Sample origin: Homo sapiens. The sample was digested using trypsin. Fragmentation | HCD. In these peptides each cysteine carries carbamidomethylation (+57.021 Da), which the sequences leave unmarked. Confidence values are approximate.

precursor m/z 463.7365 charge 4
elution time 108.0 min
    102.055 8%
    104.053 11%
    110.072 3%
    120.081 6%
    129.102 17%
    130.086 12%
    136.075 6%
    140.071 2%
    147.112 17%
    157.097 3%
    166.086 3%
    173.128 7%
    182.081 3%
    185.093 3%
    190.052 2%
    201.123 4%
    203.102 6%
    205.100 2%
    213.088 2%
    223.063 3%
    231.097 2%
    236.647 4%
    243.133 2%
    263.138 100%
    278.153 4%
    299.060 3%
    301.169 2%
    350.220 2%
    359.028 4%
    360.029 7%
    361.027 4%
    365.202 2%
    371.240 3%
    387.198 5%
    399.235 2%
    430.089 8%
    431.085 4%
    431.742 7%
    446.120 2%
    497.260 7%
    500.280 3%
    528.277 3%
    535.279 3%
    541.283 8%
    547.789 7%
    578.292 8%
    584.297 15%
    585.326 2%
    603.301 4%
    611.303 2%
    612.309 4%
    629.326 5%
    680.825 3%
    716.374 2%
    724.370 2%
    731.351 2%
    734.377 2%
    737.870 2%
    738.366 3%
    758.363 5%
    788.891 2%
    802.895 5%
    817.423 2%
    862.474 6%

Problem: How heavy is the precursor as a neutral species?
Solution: M = (m/z − 1.00728) × 4 = 1850.917 Da.

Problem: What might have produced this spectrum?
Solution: TERIEETMSVRELMK
How sure: 99%
Close rivals: -

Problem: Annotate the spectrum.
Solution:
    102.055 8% E immonium
    104.053 11% M immonium
    110.072 3% unknown
    120.081 6% unknown
    129.102 17% y1-H2O
    130.086 12% y1-NH3
    136.075 6% unknown
    140.071 2% unknown
    147.112 17% y1
    157.097 3% unknown
    166.086 3% unknown
    173.128 7% unknown
    182.081 3% unknown
    185.093 3% unknown
    190.052 2% unknown
    201.123 4% unknown
    203.102 6% a2
    205.100 2% unknown
    213.088 2% b2-H2O
    223.063 3% unknown
    231.097 2% b2
    236.647 4% unknown
    243.133 2% unknown
    263.138 100% unknown
    278.153 4% y2
    299.060 3% unknown
    301.169 2% unknown
    350.220 2% unknown
    359.028 4% unknown
    360.029 7% unknown
    361.027 4% unknown
    365.202 2% unknown
    371.240 3% unknown
    387.198 5% b3
    399.235 2% int. ERI
    430.089 8% unknown
    431.085 4% unknown
    431.742 7% y7(2+)
    446.120 2% unknown
    497.260 7% y8(2+)
    500.280 3% b4
    528.277 3% int. ERIE
    535.279 3% unknown
    541.283 8% y13(3+)
    547.789 7% y9(2+)
    578.292 8% unknown
    584.297 15% y14(3+)
    585.326 2% unknown
    603.301 4% y10-H2O(2+)
    611.303 2% unknown
    612.309 4% y10(2+)
    629.326 5% b5
    680.825 3% unknown
    716.374 2% unknown
    724.370 2% y12-H2O(2+)
    731.351 2% b12(2+)
    734.377 2% unknown
    737.870 2% unknown
    738.366 3% unknown
    758.363 5% b6
    788.891 2% unknown
    802.895 5% unknown
    817.423 2% unknown
    862.474 6% y7

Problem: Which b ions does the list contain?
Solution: b2, b3, b4, b5, b6 and b12.

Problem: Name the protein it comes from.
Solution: Ankyrin-2 (ANK2, Q01484), residues 1981 to 1995.